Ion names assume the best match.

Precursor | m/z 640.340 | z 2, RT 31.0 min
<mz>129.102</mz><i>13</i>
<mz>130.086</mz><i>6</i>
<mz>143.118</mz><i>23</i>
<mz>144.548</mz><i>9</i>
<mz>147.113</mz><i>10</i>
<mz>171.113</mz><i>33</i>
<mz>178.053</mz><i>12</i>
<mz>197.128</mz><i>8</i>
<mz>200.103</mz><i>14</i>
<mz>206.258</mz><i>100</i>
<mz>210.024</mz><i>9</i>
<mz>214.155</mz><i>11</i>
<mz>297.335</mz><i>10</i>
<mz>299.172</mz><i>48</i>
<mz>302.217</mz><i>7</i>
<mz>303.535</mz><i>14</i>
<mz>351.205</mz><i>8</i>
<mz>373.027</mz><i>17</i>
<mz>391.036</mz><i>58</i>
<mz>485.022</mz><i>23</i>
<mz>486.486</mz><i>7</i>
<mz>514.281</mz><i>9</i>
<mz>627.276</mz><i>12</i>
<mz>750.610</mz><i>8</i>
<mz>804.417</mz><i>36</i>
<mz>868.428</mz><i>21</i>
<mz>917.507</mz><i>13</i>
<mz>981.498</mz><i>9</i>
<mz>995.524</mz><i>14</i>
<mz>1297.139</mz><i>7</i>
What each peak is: 129.102 = y(1)-H2O | 130.086 = y(1)-NH3 | 143.118 = a(2) | 147.113 = y(1) | 171.113 = b(2) | 299.172 = b(3) | 351.205 = y(3) | 627.276 = y(5) | 868.428 = y(7) | 917.507 = y(8)-CH4SO | 981.498 = y(8)
Peptide call: VAQILQEM(ox)GFK
Estimated confidence: almost certain, 99%
Alternatives: none
Modified residues: oxidation on M8
Formula: C57H94N14O17S
Calculated monoisotopic mass: 1278.6642 Da
Explained intensity: 34%
Bond coverage: 6 of 10
From protein: CobW/HypB/UreG nucleotide-binding domain-containing protein (PF0547, Q8U3C3)
Organism: Pyrococcus furiosus
Measured neutral mass: 1278.665 Da
Stretches of unproven order: V1-A2, L5-Q6, E7-M8, G9-F10

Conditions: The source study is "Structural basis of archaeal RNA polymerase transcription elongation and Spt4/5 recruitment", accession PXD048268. The sample was prepared from Pyrococcus furiosus. Experimental condition: strain: HisOnly; material: His-tag affinity eluate from cell lysate; genotype: plasmid expressing 6xHis-tag only; treatment: pulldown bait: His-tag only (control); time: 12 hours growth; medium: half-strength SME with yeast extract, peptone, pyruvate; setting: 95 °C, anaerobic. Enzymatic digestion was performed using trypsin. Measurements were performed with Q Exactive HF as the instrument.